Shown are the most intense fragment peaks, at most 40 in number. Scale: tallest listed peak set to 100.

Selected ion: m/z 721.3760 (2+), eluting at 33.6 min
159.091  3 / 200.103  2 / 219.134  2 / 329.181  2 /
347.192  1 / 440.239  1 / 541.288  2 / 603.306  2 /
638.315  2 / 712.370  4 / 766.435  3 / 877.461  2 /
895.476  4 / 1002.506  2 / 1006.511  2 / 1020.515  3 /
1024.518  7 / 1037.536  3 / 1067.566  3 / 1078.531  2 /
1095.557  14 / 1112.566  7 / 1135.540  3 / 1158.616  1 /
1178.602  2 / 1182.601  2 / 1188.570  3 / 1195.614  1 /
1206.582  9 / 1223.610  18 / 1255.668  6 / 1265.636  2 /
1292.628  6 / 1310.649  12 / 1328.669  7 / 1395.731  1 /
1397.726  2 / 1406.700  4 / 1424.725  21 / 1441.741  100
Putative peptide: WPRTPKEEAQSL, probability 0.99
Modified residues: none | Molecular formula: C64H100N18O20 | Calculated mass: 1440.7361 Da | Bond coverage: 10 of 11 | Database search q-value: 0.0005 | From protein: Proliferation marker protein Ki-67 (MKI67, P46013) | Taxon: Homo sapiens | Order not fixed by the main ion series: P5-K6
Interpreted peaks:
immonium W: 159.091
y(2)+: 219.134
y(3)-H2O+: 329.181
y(3)+: 347.192
b(3)+: 440.239
b(4)+: 541.288
b(10)-H2O++: 603.306
precursor-H2O++: 712.370
b(6)+: 766.435
b(7)-H2O+: 877.461
b(7)+: 895.476
y(9)+: 1002.506
b(8)-H2O+: 1006.511
b(8)+: 1024.518
a(9)+: 1067.566
b(9)-NH3+: 1078.531
b(9)+: 1095.557
y(10)+: 1158.616
a(10)+: 1195.614
b(10)-NH3+: 1206.582
b(10)+: 1223.610
y(11)+: 1255.668
b(11)-H2O+: 1292.628
b(11)+: 1310.649
precursor+: 1441.741

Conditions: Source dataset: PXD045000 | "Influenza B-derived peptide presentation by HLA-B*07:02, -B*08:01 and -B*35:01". The sample was obtained from Homo sapiens. Recorded for this sample: strain: C1R.B*07:02; material: B-lymphoblastoid cells; genotype: transfected with HLA-B*07:02; treatment: uninfected; extract: HLA class I peptides immunopurified with W6/32 antibody; fraction: pool 5. Take into account that no protease digestion was applied to these peptides. Mass spectrometer used: Q Exactive.